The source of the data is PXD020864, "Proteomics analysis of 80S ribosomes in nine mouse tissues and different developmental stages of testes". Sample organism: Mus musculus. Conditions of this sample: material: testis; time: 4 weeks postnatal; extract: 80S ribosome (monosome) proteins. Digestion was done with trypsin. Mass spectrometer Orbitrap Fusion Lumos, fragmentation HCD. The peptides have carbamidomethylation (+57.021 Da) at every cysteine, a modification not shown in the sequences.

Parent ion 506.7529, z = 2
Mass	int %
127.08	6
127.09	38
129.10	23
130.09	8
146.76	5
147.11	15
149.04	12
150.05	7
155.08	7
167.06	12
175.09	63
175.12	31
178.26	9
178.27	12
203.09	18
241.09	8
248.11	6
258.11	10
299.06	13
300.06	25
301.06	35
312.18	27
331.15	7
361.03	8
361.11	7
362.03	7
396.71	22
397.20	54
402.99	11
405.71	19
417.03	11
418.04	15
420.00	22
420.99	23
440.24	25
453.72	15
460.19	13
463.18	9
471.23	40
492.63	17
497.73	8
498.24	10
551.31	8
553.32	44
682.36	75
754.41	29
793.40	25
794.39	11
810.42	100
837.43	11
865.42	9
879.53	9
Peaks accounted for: a2 175.09, y1 175.12, b2 203.09, int QE 258.11, y2 312.18, b3 331.15, y6-H2O++ 396.71, y6-NH3++ 397.20, y6++ 405.71, y3 440.24, b4 460.19, y7++ 471.23, prec-NH3++ 498.24, y4 553.32, y5 682.36, y6-NH3 793.40, y6 810.42
Ranking:
1. AMQELQHR - confident
Elemental formula: C41H69N15O13S
Precursor mass error: -0.7 ppm
Explained intensity: 55%
Bond coverage: 7 of 7
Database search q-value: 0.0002
Source protein: Coiled-coil domain-containing protein 13 (Ccdc13, D3YV10)
Position in protein: 17-24
Measured neutral mass: 1011.491 Da